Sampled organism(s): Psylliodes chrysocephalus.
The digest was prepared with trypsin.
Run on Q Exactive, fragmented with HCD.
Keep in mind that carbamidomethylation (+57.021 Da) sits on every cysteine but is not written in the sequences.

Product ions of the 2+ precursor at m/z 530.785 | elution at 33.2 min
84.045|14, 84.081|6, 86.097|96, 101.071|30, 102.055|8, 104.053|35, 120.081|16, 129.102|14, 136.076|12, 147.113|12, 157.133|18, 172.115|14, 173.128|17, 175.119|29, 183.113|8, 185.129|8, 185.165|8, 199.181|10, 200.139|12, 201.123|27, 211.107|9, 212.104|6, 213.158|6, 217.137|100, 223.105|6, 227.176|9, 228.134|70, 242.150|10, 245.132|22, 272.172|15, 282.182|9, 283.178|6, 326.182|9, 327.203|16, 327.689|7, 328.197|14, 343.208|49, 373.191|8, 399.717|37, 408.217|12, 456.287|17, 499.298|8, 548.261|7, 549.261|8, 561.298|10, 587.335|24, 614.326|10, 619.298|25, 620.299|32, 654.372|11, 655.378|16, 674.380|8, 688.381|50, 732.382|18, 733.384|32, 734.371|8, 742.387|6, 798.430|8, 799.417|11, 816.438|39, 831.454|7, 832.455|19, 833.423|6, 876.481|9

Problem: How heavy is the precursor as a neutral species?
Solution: Neutral mass = 2 × (m/z − 1.00728) = 1059.555 Da.

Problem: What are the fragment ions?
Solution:
y1 175.12
y3 343.21
y4 456.29
y5 587.34
y6 688.38
y7 816.44
b2 245.13
b3 373.19
y3-17 326.18
y7-18 798.43
y7-17 799.42
y7-18^2+ 399.72
a2 217.14
int LQ 242.15
int IPA 282.18
imm Q-17 84.05
imm L/I 86.10
imm Q 101.07
imm M 104.05

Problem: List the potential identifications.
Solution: MLQTMIPAR (prob. 0.99)

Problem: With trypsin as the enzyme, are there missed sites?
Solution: No missed cleavages.

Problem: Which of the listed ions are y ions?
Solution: y1, y3, y4, y5, y6 and y7.

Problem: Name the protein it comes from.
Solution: Spectrin beta chain (PSYICH_LOCUS1264, A0A9P0CIG6), residues 867 to 875.

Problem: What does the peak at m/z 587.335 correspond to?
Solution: m/z 587.335 = y5; the last 5 residues (MIPAR), charge 1+.